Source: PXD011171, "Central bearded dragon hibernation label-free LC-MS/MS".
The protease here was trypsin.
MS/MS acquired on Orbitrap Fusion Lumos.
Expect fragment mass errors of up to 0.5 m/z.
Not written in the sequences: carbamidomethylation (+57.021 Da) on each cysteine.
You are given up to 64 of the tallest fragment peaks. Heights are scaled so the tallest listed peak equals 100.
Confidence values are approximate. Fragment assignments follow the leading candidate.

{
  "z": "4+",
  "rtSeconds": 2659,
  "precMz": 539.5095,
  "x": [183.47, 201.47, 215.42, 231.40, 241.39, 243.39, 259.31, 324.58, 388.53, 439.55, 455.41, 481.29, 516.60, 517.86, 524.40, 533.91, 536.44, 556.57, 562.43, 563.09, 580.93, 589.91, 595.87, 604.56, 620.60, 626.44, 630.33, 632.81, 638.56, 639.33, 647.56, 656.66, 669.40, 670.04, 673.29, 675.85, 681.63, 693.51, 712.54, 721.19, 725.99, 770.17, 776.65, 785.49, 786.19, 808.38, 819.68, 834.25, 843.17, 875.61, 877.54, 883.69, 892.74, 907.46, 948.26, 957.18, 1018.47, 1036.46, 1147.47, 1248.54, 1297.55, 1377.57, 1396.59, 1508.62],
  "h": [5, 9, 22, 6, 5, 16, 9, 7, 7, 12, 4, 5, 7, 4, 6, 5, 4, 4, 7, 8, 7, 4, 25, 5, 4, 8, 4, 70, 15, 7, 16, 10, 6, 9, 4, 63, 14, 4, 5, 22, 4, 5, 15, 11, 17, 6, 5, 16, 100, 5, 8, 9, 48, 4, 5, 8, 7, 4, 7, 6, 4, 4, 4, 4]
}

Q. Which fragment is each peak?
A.
y3 +LQK	388.53
y4 +K	516.60
y5 +M	647.56
y5(2+)	324.58
y6 +E	776.65
y7 +T	877.54
y7(2+)	439.55
y10(2+) +RYD	656.66
y11(2+) +E	721.19
y11(3+)	481.29
y12(2+) +E	785.49
y13(2+) +D	843.17
y14(2+) +V	892.74
y15(2+) +E	957.18
y15(3+)	638.56
b2 +IE	243.39
b12	1508.62
y13-H2O(2+)	834.25
y14-H2O(2+)	883.69
y15-H2O(2+)	948.26
b14-H2O(2+)	875.61
a2	215.42
b11-H2O(2+) or y16(3+)	681.63

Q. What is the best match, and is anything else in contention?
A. IEEVDEERYDTEMKLQK (confidence 99%)

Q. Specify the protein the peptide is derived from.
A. Troponin I, fast skeletal muscle (TNNI2, A0ABM5F8N1), residues 94 to 110.

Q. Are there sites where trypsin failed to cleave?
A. The enzyme failed to cut after R8 and K14, giving a count of 2.

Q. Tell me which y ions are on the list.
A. y3, y4, y5, y6, y7, y10, y11, y12, y13, y14 and y15.